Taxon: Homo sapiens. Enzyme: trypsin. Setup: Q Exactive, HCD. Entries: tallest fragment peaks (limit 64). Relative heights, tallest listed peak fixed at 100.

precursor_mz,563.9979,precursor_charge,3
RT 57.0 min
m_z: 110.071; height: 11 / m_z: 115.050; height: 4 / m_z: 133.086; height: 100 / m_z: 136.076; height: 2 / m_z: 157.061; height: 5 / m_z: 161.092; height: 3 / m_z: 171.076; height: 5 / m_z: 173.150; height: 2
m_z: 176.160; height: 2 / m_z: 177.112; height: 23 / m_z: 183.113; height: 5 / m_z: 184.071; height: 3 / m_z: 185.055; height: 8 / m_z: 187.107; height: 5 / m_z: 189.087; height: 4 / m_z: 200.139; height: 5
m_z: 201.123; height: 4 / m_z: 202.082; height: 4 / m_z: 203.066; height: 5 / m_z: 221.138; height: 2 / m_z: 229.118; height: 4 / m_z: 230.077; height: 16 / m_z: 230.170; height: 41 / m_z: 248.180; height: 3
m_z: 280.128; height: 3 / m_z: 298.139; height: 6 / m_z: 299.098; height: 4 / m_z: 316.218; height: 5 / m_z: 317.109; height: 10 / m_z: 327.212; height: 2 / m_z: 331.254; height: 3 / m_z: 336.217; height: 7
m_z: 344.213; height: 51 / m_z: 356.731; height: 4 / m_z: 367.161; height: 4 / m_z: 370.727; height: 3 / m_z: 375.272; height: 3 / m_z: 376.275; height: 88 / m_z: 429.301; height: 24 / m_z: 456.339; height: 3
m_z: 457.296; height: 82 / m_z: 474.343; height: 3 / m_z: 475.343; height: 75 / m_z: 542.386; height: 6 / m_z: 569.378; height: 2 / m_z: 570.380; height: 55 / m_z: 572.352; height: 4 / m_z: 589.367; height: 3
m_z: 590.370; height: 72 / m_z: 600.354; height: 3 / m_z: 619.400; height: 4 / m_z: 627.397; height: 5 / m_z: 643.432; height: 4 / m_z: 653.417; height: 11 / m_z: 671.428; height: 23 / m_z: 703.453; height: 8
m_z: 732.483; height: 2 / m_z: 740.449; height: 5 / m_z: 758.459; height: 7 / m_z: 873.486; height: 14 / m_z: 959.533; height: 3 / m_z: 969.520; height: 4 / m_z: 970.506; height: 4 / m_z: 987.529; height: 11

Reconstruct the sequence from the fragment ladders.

Neutral mass 1688.972 Da (precursor m/z 563.9979, 3+).

y series, C-terminal residue first, counted from water plus a proton (19.018):
y1 376.275: +357.257 = K(+229.16)
y2 475.343: +99.068 = V
y3 590.370: +115.027 = D
y4 703.453: +113.083 = L/I
Going from the last y ion to the whole peptide (MH+): 986.53 = a stretch of undetermined residues

b ladder (N-terminus first), start = proton (1.007):
b1 344.213: +343.206 = N with the terminal +229.16
b2 457.296: +113.083 = L/I
b3 570.380: +113.084 = L/I
b4 671.428: +101.048 = T
b5 758.459: +87.031 = S
b6 873.486: +115.027 = possibly D
b7 987.529: +114.043 = N

What the steps support is (tmt)-NLLTS<115.027>NLDVK(tmt); they leave the rest open. L stands for leucine or isoleucine, which have the same mass.

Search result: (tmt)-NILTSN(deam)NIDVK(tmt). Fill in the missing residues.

The gap of 115.027 is N(deam), calculated 115.027.
Total: 1688.971 Da calculated, 1688.972 Da from the precursor.

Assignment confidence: 0.95
Fragment matches: 376.275 y1; 457.296 b2; 475.343 y2; 590.370 y3; 570.380 b3; 344.213 b1; 230.170 tag ion; 429.301 a2; 671.428 b4; 230.077 internal N(deam)N; 873.486 b6; 987.529 b7; 653.417 b4-H2O; 317.109 internal SN(deam)N; 703.453 y4; 185.055 internal SN(deam)-H2O; 758.459 b5; 542.386 a3; 316.218 a1; 171.076 internal TS-H2O; 203.066 internal SN(deam); 740.449 b5-H2O; 201.123 internal ID-CO; 189.087 internal TS; 969.520 b7-H2O; 229.118 internal ID; 299.098 internal SN(deam)N-H2O; 202.082 internal N(deam)N-CO; 970.506 b7-NH3; 643.432 a4; 161.092 internal TS-CO; 959.533 a7